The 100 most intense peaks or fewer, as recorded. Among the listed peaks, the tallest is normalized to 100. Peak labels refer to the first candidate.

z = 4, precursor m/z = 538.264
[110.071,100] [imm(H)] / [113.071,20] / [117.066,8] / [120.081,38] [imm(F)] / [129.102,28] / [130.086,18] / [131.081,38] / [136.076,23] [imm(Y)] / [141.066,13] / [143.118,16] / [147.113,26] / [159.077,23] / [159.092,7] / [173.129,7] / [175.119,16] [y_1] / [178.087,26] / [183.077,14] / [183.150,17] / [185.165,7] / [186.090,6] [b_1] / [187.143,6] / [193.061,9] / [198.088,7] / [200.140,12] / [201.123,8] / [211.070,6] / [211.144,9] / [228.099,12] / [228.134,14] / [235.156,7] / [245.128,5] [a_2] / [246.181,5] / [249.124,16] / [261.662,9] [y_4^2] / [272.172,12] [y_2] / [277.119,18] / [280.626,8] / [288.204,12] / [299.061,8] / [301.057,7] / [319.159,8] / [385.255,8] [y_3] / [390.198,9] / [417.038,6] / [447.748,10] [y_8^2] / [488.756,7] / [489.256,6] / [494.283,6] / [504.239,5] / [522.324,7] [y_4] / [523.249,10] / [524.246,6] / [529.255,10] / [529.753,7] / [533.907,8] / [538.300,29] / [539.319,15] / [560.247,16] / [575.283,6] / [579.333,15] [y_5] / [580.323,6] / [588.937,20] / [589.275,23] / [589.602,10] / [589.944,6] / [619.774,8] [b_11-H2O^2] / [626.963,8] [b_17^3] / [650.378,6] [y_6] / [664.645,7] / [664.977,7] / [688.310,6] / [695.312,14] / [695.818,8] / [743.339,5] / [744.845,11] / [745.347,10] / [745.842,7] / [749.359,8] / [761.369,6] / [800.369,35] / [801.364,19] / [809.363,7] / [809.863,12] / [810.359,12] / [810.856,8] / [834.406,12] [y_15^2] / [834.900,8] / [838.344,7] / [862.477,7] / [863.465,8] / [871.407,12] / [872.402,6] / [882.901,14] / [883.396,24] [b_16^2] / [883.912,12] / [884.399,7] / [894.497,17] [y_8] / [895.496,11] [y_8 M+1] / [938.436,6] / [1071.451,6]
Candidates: {"(cam)-QSPLTYEDHGAPFAGHLPR": 0.45, "QSPLTYEDH(cam)GAPFAGHLPR": 0.15, "QSPLTYED(cam)HGAPFAGHLPR": 0.05}
Observed mass: 2149.027 Da

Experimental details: Protease: trypsin. The technique used to fragment the peptides was HCD.